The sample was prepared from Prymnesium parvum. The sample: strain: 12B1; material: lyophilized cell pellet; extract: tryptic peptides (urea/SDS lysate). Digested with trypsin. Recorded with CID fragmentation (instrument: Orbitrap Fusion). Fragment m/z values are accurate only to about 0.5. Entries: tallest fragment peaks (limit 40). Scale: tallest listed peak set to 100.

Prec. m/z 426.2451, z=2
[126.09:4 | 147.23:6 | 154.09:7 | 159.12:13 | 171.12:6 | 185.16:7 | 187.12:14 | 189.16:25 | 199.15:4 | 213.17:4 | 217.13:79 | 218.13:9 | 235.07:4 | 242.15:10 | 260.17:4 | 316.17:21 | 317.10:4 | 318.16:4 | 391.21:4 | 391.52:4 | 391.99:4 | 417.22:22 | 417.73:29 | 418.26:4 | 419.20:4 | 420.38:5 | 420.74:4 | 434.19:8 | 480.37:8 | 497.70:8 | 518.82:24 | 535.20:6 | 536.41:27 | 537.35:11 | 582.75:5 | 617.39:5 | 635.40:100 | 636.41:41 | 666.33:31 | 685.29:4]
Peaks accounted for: {"147.23": "y_1", "189.16": "a_2", "199.15": "b_2-18", "217.13": "b_2", "242.15": "y_2-18", "260.17": "y_2", "316.17": "b_3", "417.22": "precursor-18^2", "536.41": "y_4", "537.35": "y_4 13C", "635.40": "y_5", "636.41": "y_5 13C"}
Potential peptides: {"SEVIYLK": "fairly high, 90%"}
Modifications: none; Precursor error: -5.1 ppm; Matched intensity: 60%; Bond coverage: 4 of 6; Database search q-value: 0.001; Protein: cAMP-dependent protein kinase (AB1Y20_013958, A0AB34IF42); Neutral mass: 850.476 Da